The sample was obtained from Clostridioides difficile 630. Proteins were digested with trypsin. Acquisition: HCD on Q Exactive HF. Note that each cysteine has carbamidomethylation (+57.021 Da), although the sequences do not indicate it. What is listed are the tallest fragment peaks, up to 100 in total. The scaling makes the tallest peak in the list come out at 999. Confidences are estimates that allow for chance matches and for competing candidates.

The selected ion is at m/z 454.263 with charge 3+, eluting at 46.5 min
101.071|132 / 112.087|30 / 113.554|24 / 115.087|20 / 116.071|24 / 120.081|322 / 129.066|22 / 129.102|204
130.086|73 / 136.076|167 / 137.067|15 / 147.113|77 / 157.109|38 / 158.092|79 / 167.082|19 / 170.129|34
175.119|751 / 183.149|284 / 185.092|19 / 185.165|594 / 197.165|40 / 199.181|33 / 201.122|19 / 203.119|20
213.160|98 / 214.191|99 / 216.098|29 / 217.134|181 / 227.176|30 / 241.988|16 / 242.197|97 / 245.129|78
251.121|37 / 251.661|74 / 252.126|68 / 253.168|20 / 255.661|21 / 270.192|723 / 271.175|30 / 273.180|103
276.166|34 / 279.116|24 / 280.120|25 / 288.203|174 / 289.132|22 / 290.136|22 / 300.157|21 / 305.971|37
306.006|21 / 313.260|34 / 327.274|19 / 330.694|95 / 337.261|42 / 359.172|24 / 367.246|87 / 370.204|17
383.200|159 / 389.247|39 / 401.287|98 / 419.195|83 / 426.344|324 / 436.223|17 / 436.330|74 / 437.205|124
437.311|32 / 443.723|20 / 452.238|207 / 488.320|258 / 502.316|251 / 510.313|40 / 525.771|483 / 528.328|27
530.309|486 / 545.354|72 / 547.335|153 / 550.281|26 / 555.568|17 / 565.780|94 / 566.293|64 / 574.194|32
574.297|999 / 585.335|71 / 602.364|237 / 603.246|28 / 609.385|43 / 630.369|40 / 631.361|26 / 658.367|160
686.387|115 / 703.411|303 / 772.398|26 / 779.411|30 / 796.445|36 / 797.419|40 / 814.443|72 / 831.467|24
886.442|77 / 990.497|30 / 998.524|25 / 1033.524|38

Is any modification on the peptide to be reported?
None.

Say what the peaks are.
[(175.119, "y1 +R"), (288.203, "y2 +L"), (401.287, "y3 +I"), (488.320, "y4 +S"), (602.364, "y5 +N"), (703.411, "y6 +T"), (831.467, "y7 +Q"), (270.192, "b2 +RL"), (367.246, "b3 +P"), (530.309, "b4 +Y"), (658.367, "b5 +Q"), (157.109, "y1-H2O"), (158.092, "y1-NH3"), (271.175, "y2-NH3"), (585.335, "y5-NH3"), (686.387, "y6-NH3"), (814.443, "y7-NH3"), (253.168, "b2-NH3"), (242.197, "a2"), (502.316, "a4"), (630.369, "a5"), (101.071, "imm Q"), (112.087, "imm R-NH3"), (136.076, "imm Y")]

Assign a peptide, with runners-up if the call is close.
RLPYQTNSILR, 99%

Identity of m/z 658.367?
At m/z 658.367 the ion is b5, which denotes the first 5 residues (RLPYQ), charge 1+.

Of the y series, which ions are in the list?
y1, y2, y3, y4, y5, y6 and y7.

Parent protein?
Succinyl-CoA:coenzyme A transferase (cat1, Q185L6), residues 94 to 104.